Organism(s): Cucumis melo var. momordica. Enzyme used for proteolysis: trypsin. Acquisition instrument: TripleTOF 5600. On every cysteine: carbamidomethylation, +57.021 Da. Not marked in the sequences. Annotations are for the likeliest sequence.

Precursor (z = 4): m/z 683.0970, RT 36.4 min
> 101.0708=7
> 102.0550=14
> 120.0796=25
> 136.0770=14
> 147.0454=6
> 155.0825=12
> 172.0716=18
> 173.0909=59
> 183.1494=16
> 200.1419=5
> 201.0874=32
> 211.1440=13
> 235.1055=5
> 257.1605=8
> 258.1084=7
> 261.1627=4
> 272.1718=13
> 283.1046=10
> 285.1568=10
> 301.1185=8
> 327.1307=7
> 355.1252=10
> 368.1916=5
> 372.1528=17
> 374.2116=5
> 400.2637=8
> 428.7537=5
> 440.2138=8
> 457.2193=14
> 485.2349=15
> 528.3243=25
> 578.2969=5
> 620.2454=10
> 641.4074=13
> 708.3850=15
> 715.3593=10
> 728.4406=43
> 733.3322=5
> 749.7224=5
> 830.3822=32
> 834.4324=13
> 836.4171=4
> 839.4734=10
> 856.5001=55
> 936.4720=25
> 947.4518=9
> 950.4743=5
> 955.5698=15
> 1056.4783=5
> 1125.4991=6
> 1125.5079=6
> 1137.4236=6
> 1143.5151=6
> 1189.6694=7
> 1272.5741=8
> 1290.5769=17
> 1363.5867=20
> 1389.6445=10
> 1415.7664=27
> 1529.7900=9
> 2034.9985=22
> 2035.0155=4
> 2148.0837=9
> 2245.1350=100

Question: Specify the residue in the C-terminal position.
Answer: Residue: arginine (R).

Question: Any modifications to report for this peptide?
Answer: No, none.

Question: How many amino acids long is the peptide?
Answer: 24 residues.

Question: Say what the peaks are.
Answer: imm(Q) 101.0708, imm(E) 102.0550, imm(F) 120.0796, imm(Y) 136.0770, internal GN 172.0716, a_2 173.0909, internal LP-CO 183.1494, b_2 201.0874, internal LP 211.1440, internal SF 235.1055, internal QK 257.1605, b_3 258.1084, y_2 272.1718, internal GNL 285.1568, b_4-NH3 355.1252, b_4 372.1528, y_3 400.2637, y_7++ 428.7537, b_5 485.2349, y_4 528.3243, internal PLYGF 578.2969, y_5 641.4074, y_12++ 708.3850, internal PLYGFH 715.3593, y_6 728.4406, y_14++ 834.4324, y_7-NH3 839.4734, y_7 856.5001, y_16++ 936.4720, y_8 955.5698, y_10 1189.6694, y_12 1415.7664, y_17 2034.9985, y_18 2148.0837, y_19 2245.1350

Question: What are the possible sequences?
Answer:
1) AEGNLPLYGFHDPESFVQSIQKPR | confident, 99%